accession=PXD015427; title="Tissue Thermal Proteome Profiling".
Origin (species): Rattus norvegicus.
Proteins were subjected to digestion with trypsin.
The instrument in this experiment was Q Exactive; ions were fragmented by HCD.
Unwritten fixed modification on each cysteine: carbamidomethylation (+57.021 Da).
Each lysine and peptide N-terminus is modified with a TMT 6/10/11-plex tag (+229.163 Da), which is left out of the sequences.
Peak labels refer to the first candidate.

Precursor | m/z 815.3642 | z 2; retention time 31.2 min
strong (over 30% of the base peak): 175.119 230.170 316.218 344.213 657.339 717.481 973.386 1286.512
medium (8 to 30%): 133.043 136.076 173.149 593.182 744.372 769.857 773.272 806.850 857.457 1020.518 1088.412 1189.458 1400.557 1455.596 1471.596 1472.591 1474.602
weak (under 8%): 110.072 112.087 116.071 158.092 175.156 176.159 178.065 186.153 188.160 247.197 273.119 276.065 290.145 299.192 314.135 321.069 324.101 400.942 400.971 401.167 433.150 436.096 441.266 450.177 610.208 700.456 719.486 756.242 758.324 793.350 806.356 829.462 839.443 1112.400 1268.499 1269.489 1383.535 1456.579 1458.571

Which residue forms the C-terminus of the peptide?
It is arginine (R).

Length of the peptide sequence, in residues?
11 amino acid residues.

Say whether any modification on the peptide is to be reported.
No, none.

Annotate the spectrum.
- 175.119: y1 +R
- 290.145: y2 +D
- 450.177: y3 +C
- 610.208: y4 +C
- 773.272: y5 +Y
- 973.386: y7 +SL
- 1088.412: y8 +D
- 1189.458: y9 +T
- 1286.512: y10 +P
- 344.213: b1 +N
- 441.266: b2 +P
- 657.339: b4 +TD
- 744.372: b5 +S
- 857.457: b6 +L
- 1020.518: b7 +Y
- 1455.596: b10 +CCD
- 158.092: y1-NH3
- 273.119: y2-NH3
- 433.150: y3-NH3
- 593.182: y4-NH3
- 756.242: y5-NH3
- 1268.499: y10-H2O
- 1269.489: y10-NH3
- 839.443: b6-H2O
- 316.218: a1
- 829.462: a6
- 806.356: parent-H2O++
- 806.850: parent-NH3++
- 276.065: int(CD)
- 314.135: int(PTD)
- 321.069: int(CC)
- 324.101: int(YC)
- 401.167: int(PTDS)
- 436.096: int(CCD)
- 112.087: imm R-NH3
- 133.043: imm C(cam)
- 136.076: imm Y
- 230.170: tag ion

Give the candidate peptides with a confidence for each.
NPTDSLYCCDR 0.99

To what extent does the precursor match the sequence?
The expected m/z is 815.3636, making the error +0.8 ppm.

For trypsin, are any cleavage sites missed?
None present.

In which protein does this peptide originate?
Reversion-inducing-cysteine-rich protein with kazal motifs (Reck, A0A8I5ZRL0), residues 236 to 246 (other genes whose proteins hold it: 1).